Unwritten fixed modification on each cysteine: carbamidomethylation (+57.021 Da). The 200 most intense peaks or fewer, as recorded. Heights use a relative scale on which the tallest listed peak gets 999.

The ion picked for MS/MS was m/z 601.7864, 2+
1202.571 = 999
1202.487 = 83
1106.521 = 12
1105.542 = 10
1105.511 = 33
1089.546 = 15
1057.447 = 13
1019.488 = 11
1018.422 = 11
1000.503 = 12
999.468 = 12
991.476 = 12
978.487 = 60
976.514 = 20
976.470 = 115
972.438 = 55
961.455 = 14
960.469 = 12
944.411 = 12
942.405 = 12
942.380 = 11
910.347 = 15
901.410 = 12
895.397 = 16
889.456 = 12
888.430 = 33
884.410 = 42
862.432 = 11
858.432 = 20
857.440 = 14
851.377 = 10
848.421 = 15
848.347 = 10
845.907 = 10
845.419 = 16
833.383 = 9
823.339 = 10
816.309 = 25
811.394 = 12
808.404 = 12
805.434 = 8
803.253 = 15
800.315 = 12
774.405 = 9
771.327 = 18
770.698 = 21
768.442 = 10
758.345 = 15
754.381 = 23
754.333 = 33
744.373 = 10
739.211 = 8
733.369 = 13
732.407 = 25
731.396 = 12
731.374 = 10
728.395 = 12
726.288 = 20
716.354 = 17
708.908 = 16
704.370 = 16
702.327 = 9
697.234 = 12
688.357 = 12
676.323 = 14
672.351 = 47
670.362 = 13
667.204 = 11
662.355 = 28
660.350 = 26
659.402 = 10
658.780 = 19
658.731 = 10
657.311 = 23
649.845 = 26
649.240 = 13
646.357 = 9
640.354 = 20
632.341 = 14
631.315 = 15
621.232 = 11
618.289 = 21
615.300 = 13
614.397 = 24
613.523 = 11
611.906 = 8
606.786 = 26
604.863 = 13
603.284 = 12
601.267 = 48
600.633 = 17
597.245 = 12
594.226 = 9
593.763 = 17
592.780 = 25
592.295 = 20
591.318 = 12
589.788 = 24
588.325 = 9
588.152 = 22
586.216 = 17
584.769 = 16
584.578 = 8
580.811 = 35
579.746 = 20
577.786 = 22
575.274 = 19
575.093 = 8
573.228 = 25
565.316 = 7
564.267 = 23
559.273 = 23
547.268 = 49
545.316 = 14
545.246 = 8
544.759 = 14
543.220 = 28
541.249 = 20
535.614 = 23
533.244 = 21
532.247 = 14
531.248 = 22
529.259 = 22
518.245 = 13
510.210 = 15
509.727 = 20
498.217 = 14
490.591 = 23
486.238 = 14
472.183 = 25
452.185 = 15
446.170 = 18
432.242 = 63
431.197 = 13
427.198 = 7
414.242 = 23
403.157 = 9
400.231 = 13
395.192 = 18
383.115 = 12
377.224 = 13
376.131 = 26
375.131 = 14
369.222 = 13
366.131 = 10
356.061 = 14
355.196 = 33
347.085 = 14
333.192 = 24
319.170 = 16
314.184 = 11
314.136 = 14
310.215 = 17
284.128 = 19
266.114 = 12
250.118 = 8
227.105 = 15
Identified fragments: y4 432.242, y5 +D 547.268, y6 +I 660.350, y7 +A 731.396, y8 +M 862.432, y10 +GG 976.470, y11 +E 1105.511, b5 472.183, b6 +A 543.220, b8 +ID 771.327, b9 +I 884.410, y5-H2O 529.259, b3-H2O 266.114, parent-H2O++ 592.780, parent 1202.571, y11 M+1 1106.521
Match: PEGGMAIDIGDK
Est. probability: 99%
Formula: C50H83N13O19S
Theoretical neutral mass: 1201.5649 Da
Explained intensity: 38%
Bonds covered: 8 of 11
Taxon: Akkermansia muciniphila
Specificity: one end was not made by the enzyme

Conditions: The material is from Akkermansia muciniphila ATCC BAA-835. Experimental condition: strain: ATCC BAA-835; treatment: monoculture; medium: BHI base medium; material: cell pellet; time: 24 h. Digested with trypsin. Source instrument: timsTOF Pro.